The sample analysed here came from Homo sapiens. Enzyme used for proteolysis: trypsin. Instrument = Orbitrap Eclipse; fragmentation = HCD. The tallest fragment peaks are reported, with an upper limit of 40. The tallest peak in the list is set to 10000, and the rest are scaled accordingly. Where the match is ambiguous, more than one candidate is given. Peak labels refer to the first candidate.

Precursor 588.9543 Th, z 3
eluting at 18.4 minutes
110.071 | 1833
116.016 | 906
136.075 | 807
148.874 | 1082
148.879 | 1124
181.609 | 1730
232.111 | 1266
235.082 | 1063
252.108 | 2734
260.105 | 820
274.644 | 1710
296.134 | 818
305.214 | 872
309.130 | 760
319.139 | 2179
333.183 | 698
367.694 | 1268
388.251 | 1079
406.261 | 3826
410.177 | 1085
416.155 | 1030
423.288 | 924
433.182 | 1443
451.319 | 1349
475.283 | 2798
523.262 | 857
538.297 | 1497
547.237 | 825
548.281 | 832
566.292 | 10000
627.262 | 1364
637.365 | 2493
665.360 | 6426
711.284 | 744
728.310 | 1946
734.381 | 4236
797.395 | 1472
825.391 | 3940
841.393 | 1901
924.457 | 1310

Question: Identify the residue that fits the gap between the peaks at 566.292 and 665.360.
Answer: It works out to 99.068, which fits valine (V) (residue mass 99.068).

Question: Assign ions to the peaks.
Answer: H immonium = 110.071, Y immonium = 136.075, internal C(+57.02)V-CO = 232.111, internal HN = 252.108, internal C(+57.02)V = 260.105, internal TGH = 296.134, whole tag = 305.214, internal GHN = 309.130, y2 = 319.139, b1 = 406.261, internal TGHN = 410.177, y3-NH3 = 416.155, y3 = 433.182, a2 = 538.297, b2-H2O = 548.281, b2 = 566.292, y5 = 627.262, a3 = 637.365, b3 = 665.360, y6-NH3 = 711.284, y6 = 728.310, a4 = 797.395, b4 = 825.391, y7 = 841.393, b5 = 924.457

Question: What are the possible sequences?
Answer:
1. (+304.21)-TC(+57.02)VC(+57.02)VLTGHNHY: very high

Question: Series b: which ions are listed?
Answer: b1, b2, b3, b4 and b5.

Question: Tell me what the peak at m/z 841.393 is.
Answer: Peak m/z 841.393 -> y7: the last 7 residues (LTGHNHY), charge 1+.

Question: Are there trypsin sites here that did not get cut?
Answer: Missed sites: 0.

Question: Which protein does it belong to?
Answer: Coatomer subunit alpha (COPA, P53621), residues 126 to 137.